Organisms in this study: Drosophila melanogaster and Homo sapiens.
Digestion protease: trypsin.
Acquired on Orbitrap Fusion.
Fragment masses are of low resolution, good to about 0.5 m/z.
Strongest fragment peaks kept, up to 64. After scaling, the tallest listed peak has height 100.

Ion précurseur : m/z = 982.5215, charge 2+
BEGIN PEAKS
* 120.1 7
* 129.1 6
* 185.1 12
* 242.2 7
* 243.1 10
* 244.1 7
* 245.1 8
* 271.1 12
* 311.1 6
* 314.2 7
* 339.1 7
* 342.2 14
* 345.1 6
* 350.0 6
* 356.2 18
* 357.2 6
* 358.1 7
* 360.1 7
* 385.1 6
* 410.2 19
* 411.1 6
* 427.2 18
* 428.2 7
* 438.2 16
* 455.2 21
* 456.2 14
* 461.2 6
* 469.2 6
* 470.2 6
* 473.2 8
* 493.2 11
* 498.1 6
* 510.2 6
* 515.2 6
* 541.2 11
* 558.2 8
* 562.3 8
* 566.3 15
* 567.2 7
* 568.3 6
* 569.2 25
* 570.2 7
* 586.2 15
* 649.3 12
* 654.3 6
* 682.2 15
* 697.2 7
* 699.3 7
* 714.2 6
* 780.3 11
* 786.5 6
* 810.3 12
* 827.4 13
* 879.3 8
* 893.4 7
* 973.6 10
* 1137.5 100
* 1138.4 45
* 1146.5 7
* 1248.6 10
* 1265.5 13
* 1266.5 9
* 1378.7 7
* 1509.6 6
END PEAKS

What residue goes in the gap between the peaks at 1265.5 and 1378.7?
Difference 113.2, in line with leucine or isoleucine (L/I) (residue mass 113.1).

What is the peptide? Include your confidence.
LAGNVMLQPFLMSTTAAAK
Posterior probability: 99%
Other candidates: none

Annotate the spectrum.
120.1 immonium F, 129.1 y1-H2O, 185.1 b2, 242.2 b3, 271.1 y3-H2O, 339.1 b4-NH3, 342.2 y4-H2O, 356.2 b4, 357.2 b4 13C, 360.1 y4, 427.2 a5, 438.2 b5-NH3, 455.2 b5, 461.2 y5, 558.2 a6, 562.3 y6, 569.2 b6-NH3, 570.2 b6-NH3 13C, 586.2 b6, 649.3 y7, 682.2 b7-NH3, 699.3 b7, 780.3 y8, 810.3 b8-NH3, 827.4 b8, 893.4 y9, 973.6 precursor-H2O++, 1137.5 y11, 1138.4 y11 13C, 1248.6 y12-NH3, 1265.5 y12, 1266.5 y12 13C, 1378.7 y13, 1509.6 y14

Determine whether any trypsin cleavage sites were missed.
No site was missed.

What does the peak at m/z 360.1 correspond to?
m/z 360.1, ion y4, the last 4 residues (AAAK), charge 1+.

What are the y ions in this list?
y4, y5, y6, y7, y8, y9, y11, y12, y13 and y14.